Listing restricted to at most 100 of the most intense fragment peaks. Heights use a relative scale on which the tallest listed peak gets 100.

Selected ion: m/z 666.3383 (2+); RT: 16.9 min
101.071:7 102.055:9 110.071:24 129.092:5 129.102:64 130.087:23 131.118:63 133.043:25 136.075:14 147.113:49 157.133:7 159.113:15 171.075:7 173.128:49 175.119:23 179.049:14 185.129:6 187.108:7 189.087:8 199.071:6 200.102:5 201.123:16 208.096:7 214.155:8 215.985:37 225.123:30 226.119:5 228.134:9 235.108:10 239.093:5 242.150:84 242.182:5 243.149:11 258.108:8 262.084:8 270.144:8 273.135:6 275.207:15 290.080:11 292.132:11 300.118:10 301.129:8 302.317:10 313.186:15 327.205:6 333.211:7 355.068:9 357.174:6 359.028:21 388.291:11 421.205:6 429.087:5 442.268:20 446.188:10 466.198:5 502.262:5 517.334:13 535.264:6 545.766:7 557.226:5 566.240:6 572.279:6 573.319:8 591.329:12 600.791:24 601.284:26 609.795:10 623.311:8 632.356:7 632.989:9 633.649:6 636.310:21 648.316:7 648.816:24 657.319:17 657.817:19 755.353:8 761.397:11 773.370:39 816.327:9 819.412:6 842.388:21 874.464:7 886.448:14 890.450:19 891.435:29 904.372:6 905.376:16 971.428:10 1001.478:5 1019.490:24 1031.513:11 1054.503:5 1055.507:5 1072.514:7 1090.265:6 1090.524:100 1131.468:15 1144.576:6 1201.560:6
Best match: LQAEEEDELKK [very strong]
Mods: none
Share of listed intensity explained: 39%
Cleavages seen: 10 of 10
From protein: Meiosis-specific nuclear structural protein 1 (QR46_3109, A0A132NS01)
Residues: 330-340
Organism: Giardia duodenalis
What each peak is: 147.113 is y1, 275.207 is y2, 388.291 is y3, 517.334 is y4, 632.356 is y5, 761.397 is y6, 890.450 is y7, 1019.490 is y8, 1090.524 is y9, 545.766 is y9++, 609.795 is y10++, 242.150 is b2, 313.186 is b3, 129.102 is y1-H2O, 130.087 is y1-NH3, 1001.478 is y8-H2O, 1072.514 is y9-H2O, 1201.560 is y10-NH3, 600.791 is y10-H2O++, 601.284 is y10-NH3++, 225.123 is b2-NH3, 214.155 is a2, 657.817 is p-NH3++, 101.071 is Q immonium, 102.055 is E immonium

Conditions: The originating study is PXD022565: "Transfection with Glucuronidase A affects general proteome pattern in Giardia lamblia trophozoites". The sample comes from Giardia duodenalis assemblage B. Sample conditions: strain: WBC6; material: trophozoites; genotype: wild type (untransfected); medium: modified TYI-S-33. Protease for the digest: trypsin. Run on Q Exactive HF, fragmented with HCD.